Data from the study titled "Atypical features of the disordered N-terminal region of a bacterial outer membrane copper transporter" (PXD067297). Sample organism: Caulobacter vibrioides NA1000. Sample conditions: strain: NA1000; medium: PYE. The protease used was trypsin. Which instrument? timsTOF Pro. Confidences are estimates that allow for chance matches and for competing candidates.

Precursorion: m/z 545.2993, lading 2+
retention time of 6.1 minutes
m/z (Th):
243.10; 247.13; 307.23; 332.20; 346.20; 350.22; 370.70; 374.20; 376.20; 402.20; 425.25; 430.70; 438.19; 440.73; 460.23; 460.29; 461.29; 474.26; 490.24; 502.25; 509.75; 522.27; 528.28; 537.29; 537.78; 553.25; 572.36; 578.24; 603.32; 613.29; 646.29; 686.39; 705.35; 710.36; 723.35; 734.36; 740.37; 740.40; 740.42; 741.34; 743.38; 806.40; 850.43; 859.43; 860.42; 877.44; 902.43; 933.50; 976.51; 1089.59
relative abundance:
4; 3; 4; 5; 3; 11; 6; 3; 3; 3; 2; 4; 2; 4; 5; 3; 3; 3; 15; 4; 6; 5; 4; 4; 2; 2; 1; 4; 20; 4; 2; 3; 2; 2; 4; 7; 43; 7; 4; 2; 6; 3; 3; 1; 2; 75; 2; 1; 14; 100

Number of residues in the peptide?
9 residues.

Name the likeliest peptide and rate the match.
IVHHLNNSR (high, 99%)

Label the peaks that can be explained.
332.20 (b3-18) | 350.22 (b3) | 370.70 (y6(2+)) | 374.20 (internal-VHH) | 430.70 (y7-17(2+)) | 490.24 (y4) | 603.32 (y5) | 723.35 (y6-17) | 740.37 (y6) | 859.43 (y7-18) | 860.42 (y7-17) | 877.44 (y7) | 976.51 (y8)

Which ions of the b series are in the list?
b3.

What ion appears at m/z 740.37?
That's y6 at m/z 740.37, in other words the last 6 residues (HLNNSR), charge 1+.

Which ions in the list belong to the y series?
y4, y5, y6, y7 and y8.

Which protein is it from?
glutathione transferase (CCNA_02936, A0A0H3CAC6), residues 3 to 11.